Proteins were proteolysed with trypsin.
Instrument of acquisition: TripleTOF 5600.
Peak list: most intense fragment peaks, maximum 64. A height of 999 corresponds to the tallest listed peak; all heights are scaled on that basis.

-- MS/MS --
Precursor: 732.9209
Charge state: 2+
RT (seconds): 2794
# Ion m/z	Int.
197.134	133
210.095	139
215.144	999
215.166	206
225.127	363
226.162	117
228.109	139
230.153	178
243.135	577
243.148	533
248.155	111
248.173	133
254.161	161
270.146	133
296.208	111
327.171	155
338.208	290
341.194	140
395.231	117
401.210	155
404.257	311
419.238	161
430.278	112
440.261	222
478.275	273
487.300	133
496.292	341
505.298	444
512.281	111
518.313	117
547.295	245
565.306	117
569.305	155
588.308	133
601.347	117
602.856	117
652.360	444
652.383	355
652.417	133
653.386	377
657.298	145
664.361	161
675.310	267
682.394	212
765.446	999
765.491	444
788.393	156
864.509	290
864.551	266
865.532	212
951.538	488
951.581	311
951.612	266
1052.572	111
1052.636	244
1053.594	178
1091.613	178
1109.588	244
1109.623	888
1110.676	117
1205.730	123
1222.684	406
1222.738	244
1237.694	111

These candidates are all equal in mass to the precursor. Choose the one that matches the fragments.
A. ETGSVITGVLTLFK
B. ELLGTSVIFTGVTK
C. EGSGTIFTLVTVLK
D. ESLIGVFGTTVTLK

Answer: B
The matched b and y ions number 0 for A, 11 for B, 0 for C and 0 for D.

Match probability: 0.99
Fragment ions: 215.144 -> a2 | 225.127 -> b2-H2O | 230.153 -> y2-H2O | 243.135 -> b2 | 248.155 -> y2 | 338.208 -> b3-H2O | 395.231 -> b4-H2O | 404.257 -> y4 | 487.300 -> y5-H2O | 496.292 -> b5-H2O | 505.298 -> y5 | 602.856 -> y12-H2O^2 | 652.360 -> y6 | 682.394 -> b7-H2O | 765.446 -> y7 | 864.509 -> y8 | 951.538 -> y9 | 1052.572 -> y10 | 1091.613 -> y11-H2O | 1109.623 -> y11 | 1222.684 -> y12